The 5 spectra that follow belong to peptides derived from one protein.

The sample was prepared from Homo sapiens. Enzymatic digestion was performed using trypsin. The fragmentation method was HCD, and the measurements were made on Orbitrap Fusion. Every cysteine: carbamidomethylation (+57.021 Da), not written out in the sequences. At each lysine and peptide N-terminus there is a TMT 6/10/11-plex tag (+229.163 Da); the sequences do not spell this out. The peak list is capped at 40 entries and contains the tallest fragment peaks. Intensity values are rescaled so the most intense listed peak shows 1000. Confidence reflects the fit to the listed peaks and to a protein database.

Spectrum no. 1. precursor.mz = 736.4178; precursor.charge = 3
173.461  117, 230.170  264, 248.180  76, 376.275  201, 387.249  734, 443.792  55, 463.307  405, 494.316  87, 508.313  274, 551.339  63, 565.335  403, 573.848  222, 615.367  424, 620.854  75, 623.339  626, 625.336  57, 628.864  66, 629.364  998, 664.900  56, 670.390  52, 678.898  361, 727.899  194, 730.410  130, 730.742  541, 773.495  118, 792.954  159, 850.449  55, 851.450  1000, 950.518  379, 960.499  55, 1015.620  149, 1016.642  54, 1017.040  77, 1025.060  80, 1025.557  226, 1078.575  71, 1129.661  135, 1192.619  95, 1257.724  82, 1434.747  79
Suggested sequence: KADLENQVDLCSK
Match probability: 99%
Assignments: 376.275 (y1) | 463.307 (y2) | 623.339 (y3) | 851.450 (y5) | 950.518 (y6) | 1078.575 (y7) | 1192.619 (y8) | 1434.747 (y10) | 773.495 (b3) | 387.249 (b3^2) | 443.792 (b4^2) | 1015.620 (b5) | 508.313 (b5^2) | 1129.661 (b6) | 565.335 (b6^2) | 1257.724 (b7) | 629.364 (b7^2) | 678.898 (b8^2) | 792.954 (b10^2) | 620.854 (b7-NH3^2) | 670.390 (b8-NH3^2) | 727.899 (b9-NH3^2) | 730.410 (prec-H2O^3) | 730.742 (prec-NH3^3) | 230.170 (cleaved tag)

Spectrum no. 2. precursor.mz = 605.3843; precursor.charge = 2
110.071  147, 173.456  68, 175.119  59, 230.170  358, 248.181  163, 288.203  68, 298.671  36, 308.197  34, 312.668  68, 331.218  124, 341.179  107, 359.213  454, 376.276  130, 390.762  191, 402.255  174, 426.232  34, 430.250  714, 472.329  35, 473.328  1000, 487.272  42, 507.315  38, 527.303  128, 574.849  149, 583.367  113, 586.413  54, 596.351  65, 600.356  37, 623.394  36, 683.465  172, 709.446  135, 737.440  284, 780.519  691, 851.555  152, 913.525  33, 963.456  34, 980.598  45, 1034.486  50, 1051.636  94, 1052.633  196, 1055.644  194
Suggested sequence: EAPPIPK
Match probability: 99%
Assignments: 376.276 (y1) | 473.328 (y2) | 586.413 (y3) | 683.465 (y4) | 780.519 (y5) | 390.762 (y5^2) | 851.555 (y6) | 359.213 (b1) | 430.250 (b2) | 527.303 (b3) | 737.440 (b5) | 331.218 (a1) | 402.255 (a2) | 709.446 (a5) | 308.197 (internal PPI) | 230.170 (cleaved tag)

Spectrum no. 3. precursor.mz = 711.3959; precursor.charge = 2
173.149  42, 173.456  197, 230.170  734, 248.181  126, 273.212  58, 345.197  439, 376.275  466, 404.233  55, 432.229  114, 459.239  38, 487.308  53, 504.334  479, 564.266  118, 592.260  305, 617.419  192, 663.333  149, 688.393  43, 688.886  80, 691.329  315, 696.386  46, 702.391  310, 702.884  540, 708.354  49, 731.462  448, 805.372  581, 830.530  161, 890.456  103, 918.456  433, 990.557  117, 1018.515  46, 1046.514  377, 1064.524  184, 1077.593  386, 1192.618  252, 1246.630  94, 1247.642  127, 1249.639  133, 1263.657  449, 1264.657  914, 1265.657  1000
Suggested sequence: DSCVNIQK
Match probability: 99%
Assignments: 376.275 (y1) | 504.334 (y2) | 617.419 (y3) | 731.462 (y4) | 830.530 (y5) | 990.557 (y6) | 1077.593 (y7) | 345.197 (b1) | 432.229 (b2) | 592.260 (b3) | 691.329 (b4) | 805.372 (b5) | 918.456 (b6) | 1046.514 (b7) | 487.308 (y2-NH3) | 404.233 (a2) | 564.266 (a3) | 663.333 (a4) | 890.456 (a6) | 1018.515 (a7) | 702.391 (prec-H2O^2) | 702.884 (prec-NH3^2) | 230.170 (cleaved tag)

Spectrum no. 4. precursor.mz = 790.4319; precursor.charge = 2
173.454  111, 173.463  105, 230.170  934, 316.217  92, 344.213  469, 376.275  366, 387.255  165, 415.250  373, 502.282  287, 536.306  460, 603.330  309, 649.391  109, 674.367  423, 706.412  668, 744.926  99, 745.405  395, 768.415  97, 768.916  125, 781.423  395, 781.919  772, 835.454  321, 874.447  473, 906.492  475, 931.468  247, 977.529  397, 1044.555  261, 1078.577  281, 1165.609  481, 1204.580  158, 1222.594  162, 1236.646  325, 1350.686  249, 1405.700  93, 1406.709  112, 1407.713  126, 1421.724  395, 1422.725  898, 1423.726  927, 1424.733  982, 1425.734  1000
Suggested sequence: NASTAAEGLCK
Match probability: 99%
Assignments: 376.275 (y1) | 536.306 (y2) | 649.391 (y3) | 706.412 (y4) | 835.454 (y5) | 906.492 (y6) | 977.529 (y7) | 1078.577 (y8) | 1165.609 (y9) | 1236.646 (y10) | 344.213 (b1) | 415.250 (b2) | 502.282 (b3) | 603.330 (b4) | 674.367 (b5) | 745.405 (b6) | 874.447 (b7) | 931.468 (b8) | 1044.555 (b9) | 1204.580 (b10) | 316.217 (a1) | 387.255 (a2) | 781.423 (prec-H2O^2) | 781.919 (prec-NH3^2) | 230.170 (cleaved tag)

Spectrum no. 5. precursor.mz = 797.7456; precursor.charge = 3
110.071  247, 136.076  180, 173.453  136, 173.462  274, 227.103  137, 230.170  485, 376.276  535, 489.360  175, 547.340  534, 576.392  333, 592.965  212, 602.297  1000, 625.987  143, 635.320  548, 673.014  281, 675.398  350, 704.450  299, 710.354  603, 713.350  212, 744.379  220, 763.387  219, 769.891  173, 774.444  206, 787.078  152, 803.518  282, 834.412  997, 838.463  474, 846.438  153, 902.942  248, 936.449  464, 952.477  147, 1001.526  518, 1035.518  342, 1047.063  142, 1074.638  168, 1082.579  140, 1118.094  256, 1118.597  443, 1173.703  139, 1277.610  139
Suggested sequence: M(+15.99)WFPEVQNIYYQGNK
Match probability: 99%
Assignments: 376.276 (y1) | 547.340 (y3) | 675.398 (y4) | 838.463 (y5) | 1001.526 (y6) | 710.354 (b3) | 936.449 (b5) | 1035.518 (b6) | 1277.610 (b8) | 136.076 (immonium Y) | 230.170 (cleaved tag)

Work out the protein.
Dynein axonemal heavy chain 7 (DNAH7, Q8WXX0).